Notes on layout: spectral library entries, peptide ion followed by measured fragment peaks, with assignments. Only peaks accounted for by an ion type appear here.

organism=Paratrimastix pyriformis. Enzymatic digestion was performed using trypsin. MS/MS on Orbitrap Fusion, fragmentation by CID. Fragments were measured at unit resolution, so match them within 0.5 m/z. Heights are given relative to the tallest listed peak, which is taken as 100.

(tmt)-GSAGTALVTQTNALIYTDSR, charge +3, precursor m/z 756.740
262.1 / 7.0 = y(2)+
377.2 / 5.3 = y(3)+
443.7 / 11.9 = b(8)++
478.2 / 16.7 = y(4)+
494.4 / 9.5 = b(9)++
577.4 / 4.0 = y(10)++
608.7 / 17.2 = b(11)++
641.3 / 43.1 = y(5)+
642.3 / 6.9 = y(5)+ isotope
674.4 / 8.5 = b(6)+
692.0 / 10.2 = y(12)++
701.4 / 100.0 = b(13)++
732.4 / 2.8 = y(13)-H2O++
787.6 / 10.5 = b(7)+
805.4 / 3.6 = b(15)-H2O++
814.5 / 49.7 = b(15)++
867.4 / 12.4 = y(7)+
868.4 / 2.9 = y(7)+ isotope
886.6 / 27.0 = b(8)+
896.1 / 14.4 = b(16)++
938.5 / 4.0 = y(8)+
946.5 / 7.7 = b(17)++
987.6 / 4.5 = b(9)+
1052.5 / 9.5 = y(9)+
1153.6 / 6.6 = y(10)+
How sure: 99%

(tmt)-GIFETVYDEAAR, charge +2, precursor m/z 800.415
259.3 / 2.1 = a(1)+
287.3 / 12.0 = b(1)+
300.3 / 2.2 = y(3)-NH3+
317.2 / 12.2 = y(3)+
372.3 / 13.3 = a(2)+
400.3 / 18.5 = b(2)+
428.3 / 6.9 = y(4)-H2O+
446.2 / 67.7 = y(4)+
447.4 / 4.1 = y(4)+ isotope
519.4 / 3.8 = a(3)+
547.3 / 12.4 = b(3)+
561.2 / 5.0 = y(5)+
676.3 / 30.9 = b(4)+
677.5 / 2.5 = b(4)+ isotope
707.2 / 3.4 = y(6)-NH3+
724.2 / 10.6 = y(6)+
749.3 / 2.9 = a(5)+
759.3 / 8.8 = b(5)-H2O+
777.4 / 21.5 = b(5)+
791.4 / 26.9 = precursor-H2O++
823.4 / 8.7 = y(7)+
848.5 / 4.2 = a(6)+
858.5 / 10.0 = b(6)-H2O+
876.4 / 34.7 = b(6)+
877.5 / 2.4 = b(6)+ isotope
906.5 / 1.9 = y(8)-H2O+
924.6 / 31.6 = y(8)+
1035.4 / 2.8 = y(9)-H2O+
1039.6 / 16.2 = b(7)+
1053.5 / 15.0 = y(9)+
1054.4 / 3.5 = y(9)+ isotope
1136.6 / 2.4 = b(8)-H2O+
1154.8 / 100.0 = b(8)+
1200.8 / 41.3 = y(10)+
1283.8 / 24.0 = b(9)+
1284.6 / 2.3 = b(9)+ isotope
1313.7 / 7.2 = y(11)+
1354.8 / 10.4 = b(10)+
1425.8 / 13.3 = b(11)+
1426.8 / 1.8 = b(11)+ isotope
How sure: 99%

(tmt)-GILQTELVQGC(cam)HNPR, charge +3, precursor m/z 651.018
262.1 / 8.7 = y(4)++
272.2 / 17.6 = y(2)+
370.7 / 9.4 = y(6)++
386.2 / 20.1 = y(3)+
434.8 / 9.8 = y(7)++
484.0 / 22.8 = y(8)++ or b(7)-H2O++
513.3 / 22.1 = b(3)+
523.2 / 19.3 = y(4)+
540.9 / 20.6 = y(9)++
624.4 / 9.1 = b(4)-NH3+
634.8 / 28.2 = b(10)++
641.1 / 44.6 = b(4)+
642.2 / 14.5 = b(4)+ isotope
644.9 / 37.2 = precursor-H2O+++
683.1 / 16.8 = y(5)+
740.3 / 100.0 = y(6)+
742.5 / 10.3 = b(5)+
783.4 / 11.0 = b(12)++
840.4 / 59.8 = b(13)++
868.4 / 95.1 = y(7)+
871.4 / 85.1 = b(6)+
872.6 / 18.1 = b(6)+ isotope
967.5 / 35.7 = y(8)+
984.5 / 48.4 = b(7)+
985.5 / 10.3 = b(7)+ isotope
1080.6 / 12.8 = y(9)+
1083.6 / 20.3 = b(8)+
1211.8 / 8.1 = b(9)+
How sure: 99%

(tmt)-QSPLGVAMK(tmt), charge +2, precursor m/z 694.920
330.4 / 19.0 = a(1)+
358.3 / 51.7 = b(1)+ or y(1)-H2O+
376.3 / 27.2 = y(1)+
417.3 / 17.3 = a(2)+
427.3 / 3.4 = b(2)-H2O+
445.3 / 58.2 = b(2)+
446.2 / 3.6 = b(2)+ isotope
472.9 / 2.4 = y(7)++
507.3 / 29.7 = y(2)+
516.3 / 2.7 = y(8)++
578.3 / 52.9 = y(3)+
579.4 / 5.0 = y(3)+ isotope
655.4 / 20.7 = b(4)+
677.4 / 15.4 = y(4)+
686.0 / 50.1 = precursor-H2O++
712.4 / 18.6 = b(5)+
734.4 / 34.4 = y(5)+
783.4 / 10.4 = a(6)+
811.5 / 33.5 = b(6)+
812.6 / 2.9 = b(6)+ isotope
882.5 / 26.8 = b(7)+
926.6 / 2.6 = y(7)-H2O+
944.6 / 100.0 = y(7)+
1013.7 / 23.9 = b(8)+
1031.7 / 74.7 = y(8)+
How sure: 99%